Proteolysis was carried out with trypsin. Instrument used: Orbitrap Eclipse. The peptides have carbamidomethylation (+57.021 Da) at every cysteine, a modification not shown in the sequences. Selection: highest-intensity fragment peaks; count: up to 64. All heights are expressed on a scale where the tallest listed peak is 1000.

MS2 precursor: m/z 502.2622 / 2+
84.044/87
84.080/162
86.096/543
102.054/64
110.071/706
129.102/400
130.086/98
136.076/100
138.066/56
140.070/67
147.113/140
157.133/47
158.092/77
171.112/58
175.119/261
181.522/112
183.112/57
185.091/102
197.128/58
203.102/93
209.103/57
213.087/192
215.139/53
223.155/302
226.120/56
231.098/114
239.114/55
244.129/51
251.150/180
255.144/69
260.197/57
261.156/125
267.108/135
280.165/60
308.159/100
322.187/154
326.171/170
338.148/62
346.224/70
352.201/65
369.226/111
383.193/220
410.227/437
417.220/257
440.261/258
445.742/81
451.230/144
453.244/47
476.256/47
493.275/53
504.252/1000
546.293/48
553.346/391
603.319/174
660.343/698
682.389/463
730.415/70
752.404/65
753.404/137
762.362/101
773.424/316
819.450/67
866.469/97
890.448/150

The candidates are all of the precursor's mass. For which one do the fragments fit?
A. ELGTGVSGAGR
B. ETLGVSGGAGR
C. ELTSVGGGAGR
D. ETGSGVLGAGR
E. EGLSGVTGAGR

Option B. In terms of matched b and y ions, the counts are 3 for A, 7 for B, 3 for C, 3 for D and 1 for E.

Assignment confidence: 0.99
Fragment annotation: 84.044 is imm(E-H2O) | 86.096 is imm(L/I) | 102.054 is a1 | 158.092 is y1-NH3 | 175.119 is y1 | 203.102 is a2 | 213.087 is b2-H2O | 226.120 is internal GVS-H2O | 231.098 is b2 | 244.129 is internal GVS | 326.171 is b3-H2O | 383.193 is b4-H2O | 417.220 is y5 | 504.252 is y6 | 603.319 is y7 | 660.343 is y8 | 773.424 is y9